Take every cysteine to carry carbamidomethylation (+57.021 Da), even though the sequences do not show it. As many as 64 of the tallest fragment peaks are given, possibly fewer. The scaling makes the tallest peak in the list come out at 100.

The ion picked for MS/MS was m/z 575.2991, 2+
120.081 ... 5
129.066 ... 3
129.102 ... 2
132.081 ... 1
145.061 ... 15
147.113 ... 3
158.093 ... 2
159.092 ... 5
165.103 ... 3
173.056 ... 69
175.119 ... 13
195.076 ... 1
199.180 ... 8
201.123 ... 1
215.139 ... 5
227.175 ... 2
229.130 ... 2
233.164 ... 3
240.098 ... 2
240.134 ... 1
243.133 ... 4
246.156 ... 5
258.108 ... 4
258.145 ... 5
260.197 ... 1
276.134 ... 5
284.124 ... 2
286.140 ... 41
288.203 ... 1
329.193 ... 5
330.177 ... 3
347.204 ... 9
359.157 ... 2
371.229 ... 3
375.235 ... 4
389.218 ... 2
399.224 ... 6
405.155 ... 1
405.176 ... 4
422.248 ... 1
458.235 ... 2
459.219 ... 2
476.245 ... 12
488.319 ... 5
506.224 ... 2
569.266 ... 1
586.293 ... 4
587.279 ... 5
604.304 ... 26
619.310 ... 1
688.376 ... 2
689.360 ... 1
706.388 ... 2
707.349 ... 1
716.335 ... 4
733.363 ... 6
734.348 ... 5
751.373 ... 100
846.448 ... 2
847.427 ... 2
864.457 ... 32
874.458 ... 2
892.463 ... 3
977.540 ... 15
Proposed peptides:
1. (carb)-ELIFQETAR (confident, 99%)
Modifications: carbamylation on the N-terminus
Formula: C50H80N14O17
Precursor mass error: +0.9 ppm
Matched intensity: 87%
Backbone bonds with an ion: 8 of 8
Source protein: Mitogen-activated protein kinase 3 (MAPK3, P27361)
Location: 362-370
Species: Homo sapiens
Measured neutral mass: 1148.584 Da
Explained peaks:
| m/z | ion |
|---|---|
| 175.119 | y1 |
| 246.156 | y2 |
| 347.204 | y3 |
| 476.245 | y4 |
| 604.304 | y5 |
| 751.373 | y6 |
| 864.457 | y7 |
| 977.540 | y8 |
| 173.056 | b1 |
| 286.140 | b2 |
| 399.224 | b3 |
| 158.093 | y1-NH3 |
| 229.130 | y2-NH3 |
| 329.193 | y3-H2O |
| 330.177 | y3-NH3 |
| 458.235 | y4-H2O |
| 459.219 | y4-NH3 |
| 586.293 | y5-H2O |
| 587.279 | y5-NH3 |
| 733.363 | y6-H2O |
| 734.348 | y6-NH3 |
| 846.448 | y7-H2O |
| 847.427 | y7-NH3 |
| 145.061 | a1 |
| 258.145 | a2 |
| 371.229 | a3 |
| 199.180 | internal LI-CO |
| 227.175 | internal LI |
| 240.098 | internal QE-H2O |
| 258.108 | internal QE |
| 276.134 | internal FQ |
| 359.157 | internal QET |
| 389.218 | internal IFQ |
| 405.176 | internal FQE |
| 506.224 | internal FQET |
| 120.081 | F immonium |

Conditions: Derived from Homo sapiens. Cleavage enzyme: trypsin. Ion dissociation was performed by HCD.